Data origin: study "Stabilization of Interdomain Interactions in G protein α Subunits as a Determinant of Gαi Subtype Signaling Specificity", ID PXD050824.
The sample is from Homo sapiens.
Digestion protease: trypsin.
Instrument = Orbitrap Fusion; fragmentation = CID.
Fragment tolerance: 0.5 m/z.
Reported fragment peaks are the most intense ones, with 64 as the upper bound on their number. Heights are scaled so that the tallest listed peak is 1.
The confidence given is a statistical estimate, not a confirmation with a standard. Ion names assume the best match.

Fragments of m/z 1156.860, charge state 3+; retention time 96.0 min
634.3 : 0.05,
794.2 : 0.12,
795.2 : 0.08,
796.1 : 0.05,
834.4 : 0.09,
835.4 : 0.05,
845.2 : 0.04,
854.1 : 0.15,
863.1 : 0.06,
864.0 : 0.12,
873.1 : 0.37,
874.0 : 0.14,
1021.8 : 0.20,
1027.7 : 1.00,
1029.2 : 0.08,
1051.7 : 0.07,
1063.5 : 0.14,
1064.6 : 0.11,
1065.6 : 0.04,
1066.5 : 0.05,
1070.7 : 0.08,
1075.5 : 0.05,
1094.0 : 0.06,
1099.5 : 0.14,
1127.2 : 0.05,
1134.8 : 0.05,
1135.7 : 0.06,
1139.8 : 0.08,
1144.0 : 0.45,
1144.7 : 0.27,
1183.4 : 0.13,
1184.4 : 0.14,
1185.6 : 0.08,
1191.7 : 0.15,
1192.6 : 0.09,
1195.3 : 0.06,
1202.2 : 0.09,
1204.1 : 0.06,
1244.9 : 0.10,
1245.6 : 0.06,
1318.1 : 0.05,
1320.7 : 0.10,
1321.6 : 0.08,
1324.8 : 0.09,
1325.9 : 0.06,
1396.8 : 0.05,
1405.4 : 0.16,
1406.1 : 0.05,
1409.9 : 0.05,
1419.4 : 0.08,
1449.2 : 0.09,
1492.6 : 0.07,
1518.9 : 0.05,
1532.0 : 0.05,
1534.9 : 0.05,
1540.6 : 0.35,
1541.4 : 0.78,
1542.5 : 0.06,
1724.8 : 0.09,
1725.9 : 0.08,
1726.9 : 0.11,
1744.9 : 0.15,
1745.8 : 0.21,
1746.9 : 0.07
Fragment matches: 634.3 is y5 | 834.4 is y7 | 1063.5 is y9 | 1191.7 is y11 | 1320.7 is y12 | 1744.9 is y17 | 873.1 is y17^2 | 1051.7 is y18^2 | 1144.0 is y20^2 | 1244.9 is y22^2 | 1324.8 is y23^2 | 1540.6 is y27^2 | 1183.4 is b11 | 1724.8 is b14 | 863.1 is b14^2 | 1139.8 is b20^2 | 1318.1 is b24^2 | 1726.9 is y17-H2O | 864.0 is y17-H2O^2 | 835.4 is y7 M+1 | 1064.6 is y9 M+1 | 1192.6 is y11 M+1 | 1321.6 is y12 M+1 | 1725.9 is b14 M+1
What it could be:
* SSSQPSSC(+57.02)C(+57.02)SDPSK(+229.16)PGGNVEGATQSLAEQMR: 0.90
Elemental formula: C134[13C]4H227N42[15N]O55S3 | Bonds covered: 11 of 30 | Protein: Sequestosome-1 (SQSTM1, Q13501) | Position in protein: 282-312 | Observed mass: 3467.558 Da